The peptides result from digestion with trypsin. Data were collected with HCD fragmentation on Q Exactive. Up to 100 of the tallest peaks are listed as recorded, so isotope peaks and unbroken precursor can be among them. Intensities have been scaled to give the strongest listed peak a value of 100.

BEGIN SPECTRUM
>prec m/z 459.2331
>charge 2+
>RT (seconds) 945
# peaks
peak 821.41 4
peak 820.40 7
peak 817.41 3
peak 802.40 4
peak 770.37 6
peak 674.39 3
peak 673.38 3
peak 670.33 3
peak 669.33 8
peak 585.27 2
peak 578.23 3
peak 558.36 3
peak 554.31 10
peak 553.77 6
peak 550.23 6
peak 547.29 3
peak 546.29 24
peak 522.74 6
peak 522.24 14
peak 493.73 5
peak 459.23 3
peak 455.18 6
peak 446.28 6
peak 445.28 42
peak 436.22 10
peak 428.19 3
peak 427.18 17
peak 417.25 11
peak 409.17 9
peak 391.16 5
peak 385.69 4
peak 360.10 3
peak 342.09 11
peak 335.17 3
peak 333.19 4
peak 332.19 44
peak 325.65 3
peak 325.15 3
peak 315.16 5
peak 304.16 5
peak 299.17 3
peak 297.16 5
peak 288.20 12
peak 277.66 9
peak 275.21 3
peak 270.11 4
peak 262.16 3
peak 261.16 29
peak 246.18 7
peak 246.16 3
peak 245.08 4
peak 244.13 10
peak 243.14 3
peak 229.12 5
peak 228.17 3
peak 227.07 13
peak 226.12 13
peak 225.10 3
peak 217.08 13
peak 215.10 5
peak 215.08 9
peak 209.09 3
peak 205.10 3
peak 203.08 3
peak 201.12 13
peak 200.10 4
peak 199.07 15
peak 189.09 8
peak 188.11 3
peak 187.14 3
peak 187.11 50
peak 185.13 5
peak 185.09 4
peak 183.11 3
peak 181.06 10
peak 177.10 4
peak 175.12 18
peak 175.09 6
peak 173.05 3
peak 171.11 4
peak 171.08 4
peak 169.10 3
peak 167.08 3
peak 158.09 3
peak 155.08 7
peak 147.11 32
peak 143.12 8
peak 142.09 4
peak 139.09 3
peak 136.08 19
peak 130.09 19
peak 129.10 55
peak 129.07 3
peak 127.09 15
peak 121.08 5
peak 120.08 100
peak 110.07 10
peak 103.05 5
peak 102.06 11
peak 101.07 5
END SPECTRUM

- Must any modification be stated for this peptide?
  No, there is none to report.

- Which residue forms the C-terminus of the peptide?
  That is lysine (K).

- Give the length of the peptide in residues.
  Length: 8 residues.

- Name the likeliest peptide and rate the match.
  EDDIIANK
Posterior probability: 0.99

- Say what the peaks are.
  129.10 y1-H2O; 332.19 y3; 445.28 y4; 147.11 y1; 261.16 y2; 130.09 y1-NH3; 227.07 b2-H2O; 217.08 a2; 342.09 b3-H2O; 102.06 a1; 244.13 y2-NH3; 446.28 y4 isotope; 455.18 b4-H2O; 315.16 y3-NH3; 333.19 y3 isotope; 245.08 b2; 558.36 y5; 299.17 int IAN; 673.38 y6; 360.10 b3; 243.14 y2-H2O; 674.39 y6 isotope; 262.16 y2 isotope; 459.23 parent²⁺

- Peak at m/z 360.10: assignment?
  m/z 360.10 is labelled b3, which refers to the first 3 residues (EDD), charge 1+.

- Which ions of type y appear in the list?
  y1, y2, y3, y4, y5 and y6.